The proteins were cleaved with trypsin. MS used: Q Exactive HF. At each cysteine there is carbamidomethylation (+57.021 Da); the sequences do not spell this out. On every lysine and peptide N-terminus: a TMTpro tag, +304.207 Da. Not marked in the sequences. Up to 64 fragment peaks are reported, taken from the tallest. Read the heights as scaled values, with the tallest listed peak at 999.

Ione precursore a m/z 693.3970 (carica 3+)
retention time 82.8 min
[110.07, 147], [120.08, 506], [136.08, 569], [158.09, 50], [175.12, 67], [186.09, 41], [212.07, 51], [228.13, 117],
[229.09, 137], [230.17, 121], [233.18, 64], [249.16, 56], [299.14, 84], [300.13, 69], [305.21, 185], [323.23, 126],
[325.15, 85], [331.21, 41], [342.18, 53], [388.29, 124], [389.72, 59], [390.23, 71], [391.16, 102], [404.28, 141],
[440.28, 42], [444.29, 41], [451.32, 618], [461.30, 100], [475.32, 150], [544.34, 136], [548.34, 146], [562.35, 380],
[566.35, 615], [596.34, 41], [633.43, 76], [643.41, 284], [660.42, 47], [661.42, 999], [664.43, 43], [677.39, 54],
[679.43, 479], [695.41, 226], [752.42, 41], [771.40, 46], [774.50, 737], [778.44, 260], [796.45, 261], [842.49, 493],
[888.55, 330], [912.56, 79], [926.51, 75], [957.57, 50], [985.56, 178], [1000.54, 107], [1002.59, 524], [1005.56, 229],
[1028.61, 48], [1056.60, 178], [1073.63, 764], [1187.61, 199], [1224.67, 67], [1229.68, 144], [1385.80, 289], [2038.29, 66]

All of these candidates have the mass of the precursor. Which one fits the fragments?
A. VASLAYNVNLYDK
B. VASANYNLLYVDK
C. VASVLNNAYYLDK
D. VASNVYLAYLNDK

The answer is C. Per candidate, the matched b and y ions number 6 for A, 5 for B, 13 for C and 5 for D.

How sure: 0.99
Marked peaks: 661.42 b4 | 1073.63 b8 | 774.50 b5 | 451.32 y1 | 566.35 y2 | 136.08 imm Y | 1002.59 b7 | 842.49 y4 | 679.43 y3 | 562.35 b3 | 888.55 b6 | 643.41 b4-H2O | 1005.56 y5 | 305.21 intact tag | 985.56 b7-NH3 | 1056.60 b8-NH3 | 475.32 b2 | 548.34 y2-H2O | 404.28 b1 | 229.09 int(NN) | 544.34 b3-H2O | 228.13 int(LN) | 633.43 a4 | 300.13 int(NNA) | 342.18 int(LNN) | 158.09 int(NA-CO) | 186.09 int(NA) | 331.21 y3-H2O++